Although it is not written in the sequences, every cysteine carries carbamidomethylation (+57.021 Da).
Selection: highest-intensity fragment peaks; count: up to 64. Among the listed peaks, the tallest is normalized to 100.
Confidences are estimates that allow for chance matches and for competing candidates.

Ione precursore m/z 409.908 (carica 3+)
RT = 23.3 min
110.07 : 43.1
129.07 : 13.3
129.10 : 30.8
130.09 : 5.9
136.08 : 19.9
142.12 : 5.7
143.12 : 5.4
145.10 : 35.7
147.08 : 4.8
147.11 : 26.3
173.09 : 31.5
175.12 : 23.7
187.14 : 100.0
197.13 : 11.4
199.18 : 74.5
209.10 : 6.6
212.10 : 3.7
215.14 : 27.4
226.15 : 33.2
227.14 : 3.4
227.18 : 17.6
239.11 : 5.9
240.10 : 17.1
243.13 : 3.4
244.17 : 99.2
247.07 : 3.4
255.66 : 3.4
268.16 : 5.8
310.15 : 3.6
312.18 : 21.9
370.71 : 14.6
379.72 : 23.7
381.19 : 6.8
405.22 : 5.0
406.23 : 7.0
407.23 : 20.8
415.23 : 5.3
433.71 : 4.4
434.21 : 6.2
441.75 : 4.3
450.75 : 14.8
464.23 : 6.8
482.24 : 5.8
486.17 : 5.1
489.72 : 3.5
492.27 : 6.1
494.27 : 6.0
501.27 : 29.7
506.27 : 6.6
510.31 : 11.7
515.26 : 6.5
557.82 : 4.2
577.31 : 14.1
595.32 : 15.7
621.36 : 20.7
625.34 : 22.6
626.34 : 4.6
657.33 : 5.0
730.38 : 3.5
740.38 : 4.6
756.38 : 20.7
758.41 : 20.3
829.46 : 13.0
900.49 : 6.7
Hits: {"ILTAAHTIYPK": "50%", "ILTAAHTLYPK": "50%"}
Ions assigned (first sequence):
| m/z | ion |
|---|---|
| 187.14 | int. LT-CO |
| 244.17 | y2 |
| 199.18 | a2 |
| 110.07 | imm H |
| 145.10 | int. TA-CO |
| 226.15 | y2-H2O |
| 173.09 | int. TA |
| 129.10 | y1-H2O |
| 501.27 | y9++ |
| 215.14 | int. LT |
| 147.11 | y1 |
| 379.72 | y6++ |
| 407.23 | y3 |
| 621.36 | y5 |
| 136.08 | imm Y |
| 227.18 | b2 |
| 450.75 | y8++ |
| 370.71 | y6-H2O++ |
| 829.46 | y7 |
| 197.13 | int. LT-H2O |
| 406.23 | y7-H2O++ |
| 381.19 | int. TAAH |
| 900.49 | y8 |
| 209.10 | int. AH |
| 515.26 | int. HTIY |
| 492.27 | y9-H2O++ |
| 130.09 | y1-NH3 |
| 239.11 | int. HT |
| 415.23 | y7++ |
| 441.75 | y8-H2O++ |
| 557.82 | y10++ |
| 310.15 | int. AHT |
| 227.14 | y2-NH3 |

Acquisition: Sample source (organism): Homo sapiens. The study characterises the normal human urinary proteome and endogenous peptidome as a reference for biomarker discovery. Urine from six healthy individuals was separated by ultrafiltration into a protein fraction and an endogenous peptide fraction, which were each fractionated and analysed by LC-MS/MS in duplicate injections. Tandem mass spectra were obtained by HCD.